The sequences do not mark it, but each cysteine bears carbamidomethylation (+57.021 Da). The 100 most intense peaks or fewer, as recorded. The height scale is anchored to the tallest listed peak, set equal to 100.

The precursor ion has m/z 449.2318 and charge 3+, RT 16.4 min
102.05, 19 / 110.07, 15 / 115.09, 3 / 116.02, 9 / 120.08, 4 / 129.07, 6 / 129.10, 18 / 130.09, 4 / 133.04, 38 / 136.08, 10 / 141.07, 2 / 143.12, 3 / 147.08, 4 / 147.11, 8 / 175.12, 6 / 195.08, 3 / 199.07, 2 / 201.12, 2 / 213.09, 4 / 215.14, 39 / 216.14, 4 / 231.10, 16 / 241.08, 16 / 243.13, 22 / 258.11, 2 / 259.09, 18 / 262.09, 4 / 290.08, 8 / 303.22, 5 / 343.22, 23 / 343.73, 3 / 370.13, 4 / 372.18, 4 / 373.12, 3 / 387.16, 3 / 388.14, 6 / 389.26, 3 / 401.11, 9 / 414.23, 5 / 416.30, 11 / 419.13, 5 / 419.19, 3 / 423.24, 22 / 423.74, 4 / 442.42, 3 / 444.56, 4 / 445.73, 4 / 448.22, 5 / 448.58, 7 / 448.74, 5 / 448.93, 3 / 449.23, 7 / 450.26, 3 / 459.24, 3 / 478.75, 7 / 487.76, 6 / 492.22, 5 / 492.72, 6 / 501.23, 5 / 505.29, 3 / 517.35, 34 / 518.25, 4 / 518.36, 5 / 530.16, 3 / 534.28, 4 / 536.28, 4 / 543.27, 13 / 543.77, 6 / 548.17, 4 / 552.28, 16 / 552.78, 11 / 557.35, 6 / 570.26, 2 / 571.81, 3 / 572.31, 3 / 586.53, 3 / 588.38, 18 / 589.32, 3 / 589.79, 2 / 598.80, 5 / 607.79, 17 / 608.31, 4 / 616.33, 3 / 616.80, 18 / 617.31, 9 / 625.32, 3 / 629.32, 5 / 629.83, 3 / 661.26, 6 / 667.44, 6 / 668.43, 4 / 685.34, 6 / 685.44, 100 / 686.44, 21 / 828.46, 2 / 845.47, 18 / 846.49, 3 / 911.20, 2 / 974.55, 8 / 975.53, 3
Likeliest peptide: LEEECPATLRK
Estimated confidence: very high
PTMs: only the fixed ones
Formula: C56H96N16O20S
Monoisotopic mass: 1344.6708 Da
Precursor error: +2.1 ppm
Bond coverage: 10 of 10
From protein: Zinc-alpha-2-glycoprotein (AZGP1, P25311)
Position in protein: 182-192
Organism: Homo sapiens
Precursor neutral mass: 1344.674 Da
Fragment matches:
685.44 → y6
215.14 → a2
133.04 → immonium C(cam)
517.35 → y4
343.22 → y6 2+
423.24 → y7 2+
243.13 → b2
686.44 → y6 isotope
102.05 → immonium E
616.80 → y10 2+
588.38 → y5
129.10 → y1-H2O
845.47 → y7
259.09 → int EE
607.79 → y10-H2O 2+
231.10 → int EE-CO
552.28 → y9 2+
241.08 → int EE-H2O
543.27 → y9-H2O 2+
552.78 → y9 2+ isotope
416.30 → y3
617.31 → y10 2+ isotope
290.08 → int EC
147.11 → y1
478.75 → y8-H2O 2+
449.23 → prec 3+
543.77 → y9-H2O 2+ isotope
487.76 → y8 2+
388.14 → int EEE
303.22 → y2
501.23 → b4
414.23 → y7-H2O 2+
130.09 → y1-NH3
372.18 → b3
262.09 → int EC-CO
216.14 → a2 isotope

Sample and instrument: Source species: Homo sapiens. Tandem mass spectra were obtained by HCD.